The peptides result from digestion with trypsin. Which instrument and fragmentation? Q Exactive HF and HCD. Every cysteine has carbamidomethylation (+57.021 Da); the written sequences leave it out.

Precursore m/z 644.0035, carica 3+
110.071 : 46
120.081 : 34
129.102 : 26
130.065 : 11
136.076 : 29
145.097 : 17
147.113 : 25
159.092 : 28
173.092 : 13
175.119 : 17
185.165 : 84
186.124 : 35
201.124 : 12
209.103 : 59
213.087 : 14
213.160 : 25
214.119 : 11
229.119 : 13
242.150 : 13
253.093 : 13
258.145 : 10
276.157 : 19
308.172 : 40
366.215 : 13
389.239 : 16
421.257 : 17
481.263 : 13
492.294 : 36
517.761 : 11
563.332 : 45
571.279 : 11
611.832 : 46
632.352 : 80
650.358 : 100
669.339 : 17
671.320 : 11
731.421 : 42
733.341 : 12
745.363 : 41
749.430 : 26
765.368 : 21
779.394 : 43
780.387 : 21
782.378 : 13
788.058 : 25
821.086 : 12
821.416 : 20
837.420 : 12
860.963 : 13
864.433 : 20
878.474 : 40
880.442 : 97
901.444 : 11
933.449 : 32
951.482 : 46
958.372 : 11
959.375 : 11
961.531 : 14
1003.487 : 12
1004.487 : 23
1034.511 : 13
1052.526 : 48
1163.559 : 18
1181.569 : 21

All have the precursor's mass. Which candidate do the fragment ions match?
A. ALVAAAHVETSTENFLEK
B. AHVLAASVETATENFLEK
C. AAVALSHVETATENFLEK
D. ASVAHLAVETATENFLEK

The answer is B, AHVLAASVETATENFLEK. Match counts for b and y ions: 6 for A, 16 for B, 12 for C and 12 for D.

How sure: 0.98
Annotated peaks: 110.07 [Imm-H], 120.08 [Imm-F], 129.10 [y1-H2O], 145.10 [internal-TA-CO], 147.11 [y1], 173.09 [internal-TA], 185.17 [internal-VL-CO], 201.12 [internal-VE-CO], 209.10 [b2], 213.16 [internal-VL], 229.12 [internal-VE], 258.15 [y2-H2O], 276.16 [y2], 308.17 [b3], 366.22 [b8-H2O(2+)], 389.24 [y3], 421.26 [b4], 481.26 [b10-H2O(2+)], 492.29 [b5], 517.76 [y9-H2O(2+)], 563.33 [b6], 632.35 [b7-H2O], 650.36 [b7], 731.42 [b8-H2O], 749.43 [b8], 779.39 [y6], 878.47 [b9], 880.44 [y7], 951.48 [y8], 1034.51 [y9-H2O], 1052.53 [y9], 1163.56 [y10-H2O], 1181.57 [y10]